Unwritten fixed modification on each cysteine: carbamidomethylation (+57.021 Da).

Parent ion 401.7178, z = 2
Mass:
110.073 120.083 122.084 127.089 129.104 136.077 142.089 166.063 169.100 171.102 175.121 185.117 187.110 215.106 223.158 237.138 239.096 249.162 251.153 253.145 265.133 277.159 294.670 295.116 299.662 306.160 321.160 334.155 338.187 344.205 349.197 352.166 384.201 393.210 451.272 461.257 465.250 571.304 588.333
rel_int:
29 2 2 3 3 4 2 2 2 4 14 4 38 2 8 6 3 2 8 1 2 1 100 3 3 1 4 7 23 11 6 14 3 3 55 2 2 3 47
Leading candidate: DVHIYR
Conf.: very likely
Close rivals: DVHLYR - long shot
Mass alone cannot separate the I and L versions.
Modifications: none
Molecular formula: C36H55N11O10
Explained intensity: 89%
Bond coverage: 5 of 5
Order taken from the database: none
Peak labels (top candidate): H immonium 110.073; Y immonium 136.077; y1 175.121; a2 187.110; b2 215.106; int(HI-CO) 223.158; int(VH) 237.138; int(IY-CO) 249.162; int(HI) 251.153; int(IY) 277.159; y4²⁺ 294.670; y2-NH3 321.160; b3-H2O 334.155; y2 338.187; y5²⁺ 344.205; b3 352.166; parent-NH3²⁺ 393.210; y3 451.272; b4 465.250; y4-NH3 571.304; y4 588.333

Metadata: The sample was sourced from Homo sapiens. Digested with trypsin. The data were collected using HCD fragmentation.